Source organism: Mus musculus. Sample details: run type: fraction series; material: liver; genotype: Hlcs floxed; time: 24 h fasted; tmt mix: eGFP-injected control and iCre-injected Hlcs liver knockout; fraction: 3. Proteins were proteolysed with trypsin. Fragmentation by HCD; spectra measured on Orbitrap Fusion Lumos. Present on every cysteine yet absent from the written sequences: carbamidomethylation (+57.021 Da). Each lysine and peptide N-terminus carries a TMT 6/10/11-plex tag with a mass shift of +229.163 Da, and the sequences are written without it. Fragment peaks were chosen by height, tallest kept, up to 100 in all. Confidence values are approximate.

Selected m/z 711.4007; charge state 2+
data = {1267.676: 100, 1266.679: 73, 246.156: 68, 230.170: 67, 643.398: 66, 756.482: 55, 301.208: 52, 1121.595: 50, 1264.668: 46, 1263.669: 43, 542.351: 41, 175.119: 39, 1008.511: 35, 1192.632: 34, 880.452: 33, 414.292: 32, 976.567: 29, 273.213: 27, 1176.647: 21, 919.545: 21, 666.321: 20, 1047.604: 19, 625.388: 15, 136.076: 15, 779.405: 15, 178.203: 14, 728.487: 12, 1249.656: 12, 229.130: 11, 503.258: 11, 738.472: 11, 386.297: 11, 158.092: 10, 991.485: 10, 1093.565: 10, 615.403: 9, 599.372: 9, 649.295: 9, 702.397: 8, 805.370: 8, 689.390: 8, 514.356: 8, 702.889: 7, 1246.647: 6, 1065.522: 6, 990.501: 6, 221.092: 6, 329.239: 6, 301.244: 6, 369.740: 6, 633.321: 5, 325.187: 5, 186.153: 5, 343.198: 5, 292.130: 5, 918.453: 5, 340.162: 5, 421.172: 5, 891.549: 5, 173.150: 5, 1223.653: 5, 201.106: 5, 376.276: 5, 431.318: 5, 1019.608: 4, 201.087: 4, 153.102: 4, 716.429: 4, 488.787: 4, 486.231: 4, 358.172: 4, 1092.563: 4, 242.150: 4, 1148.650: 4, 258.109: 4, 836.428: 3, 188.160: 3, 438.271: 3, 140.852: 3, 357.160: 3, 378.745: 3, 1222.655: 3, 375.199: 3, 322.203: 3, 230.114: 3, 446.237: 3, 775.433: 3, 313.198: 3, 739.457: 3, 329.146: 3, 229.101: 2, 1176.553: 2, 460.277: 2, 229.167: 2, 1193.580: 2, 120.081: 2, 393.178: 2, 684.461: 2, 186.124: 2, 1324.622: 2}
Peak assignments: 175.12: y1; 246.16: y2; 375.20: y3; 446.24: y4; 503.26: y5; 666.32: y6; 779.41: y7; 880.45: y8; 1008.51: y9; 1121.60: y10; 301.21: b1; 414.29: b2; 542.35: b3; 643.40: b4; 756.48: b5; 919.55: b6; 976.57: b7; 1047.60: b8; 1176.65: b9; 158.09: y1-17; 229.13: y2-17; 358.17: y3-17; 486.23: y5-17; 649.30: y6-17; 990.50: y9-18; 991.49: y9-17; 625.39: b4-18; 738.47: b5-18; 739.46: b5-17; 273.21: a1; 386.30: a2; 514.36: a3; 615.40: a4; 728.49: a5; 891.55: a6; 1019.61: a8; 1148.65: a9; 702.40: precursor-18(2+); 702.89: precursor-17(2+); 201.09: int. AE; 221.09: int. YG; 230.11: int. QT; 242.15: int. LQ; 258.11: int. GAE; 292.13: int. YGA; 325.19: int. LQT-18; 329.15: int. GAEA; 343.20: int. LQT; 421.17: int. YGAE; 136.08: immonium Y; 230.17: intact tag
Putative peptide: ALQTIYGAEAR
Assignment confidence: near certain
Mods: only the fixed ones; Elemental formula: C60[13C]4H105N16[15N]O19; Bond coverage: 10 of 10; Source protein: Succinate dehydrogenase [ubiquinone] flavoprotein subunit, mitochondrial (Sdha, Q8K2B3); Location: 575-585; Residues whose order the peaks leave open: none